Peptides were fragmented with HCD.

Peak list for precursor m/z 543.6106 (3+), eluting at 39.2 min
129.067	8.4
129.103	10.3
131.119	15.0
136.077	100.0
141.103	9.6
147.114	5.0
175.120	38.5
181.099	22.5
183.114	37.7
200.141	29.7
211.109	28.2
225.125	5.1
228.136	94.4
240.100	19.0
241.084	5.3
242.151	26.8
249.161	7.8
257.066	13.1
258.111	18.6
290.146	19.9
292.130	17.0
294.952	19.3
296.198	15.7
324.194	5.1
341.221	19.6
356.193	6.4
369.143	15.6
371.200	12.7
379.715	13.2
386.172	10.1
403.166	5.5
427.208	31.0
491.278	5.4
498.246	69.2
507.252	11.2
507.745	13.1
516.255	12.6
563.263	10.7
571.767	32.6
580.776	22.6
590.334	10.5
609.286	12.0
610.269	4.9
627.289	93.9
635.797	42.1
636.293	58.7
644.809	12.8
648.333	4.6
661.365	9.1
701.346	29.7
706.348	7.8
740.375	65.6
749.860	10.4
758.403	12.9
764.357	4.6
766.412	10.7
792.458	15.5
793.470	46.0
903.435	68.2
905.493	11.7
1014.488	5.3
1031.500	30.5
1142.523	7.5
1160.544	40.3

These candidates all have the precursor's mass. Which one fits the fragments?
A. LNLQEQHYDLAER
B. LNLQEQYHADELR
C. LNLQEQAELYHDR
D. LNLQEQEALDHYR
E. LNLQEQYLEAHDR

E
The number of matched b and y ions is 10 for A, 11 for B, 12 for C, 10 for D and 15 for E.

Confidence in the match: 99%
Fragment ions:
- 175.120: y1
- 290.146: y2
- 427.208: y3
- 498.246: y4
- 627.289: y5
- 740.375: y6
- 903.435: y7
- 1031.500: y8
- 516.255: y8^2
- 1160.544: y9
- 580.776: y9^2
- 644.809: y10^2
- 701.346: y11^2
- 228.136: b2
- 341.221: b3
- 609.286: y5-H2O
- 610.269: y5-NH3
- 507.252: y8-H2O^2
- 507.745: y8-NH3^2
- 1142.523: y9-H2O
- 571.767: y9-H2O^2
- 635.797: y10-H2O^2
- 636.293: y10-NH3^2
- 749.860: y12-NH3^2
- 211.109: b2-NH3
- 324.194: b3-NH3
- 200.141: a2
- 240.100: int QE-H2O
- 242.151: int LQ
- 258.111: int QE
- 292.130: int QY
- 356.193: int NLQ
- 386.172: int QEQ
- 136.077: immonium Y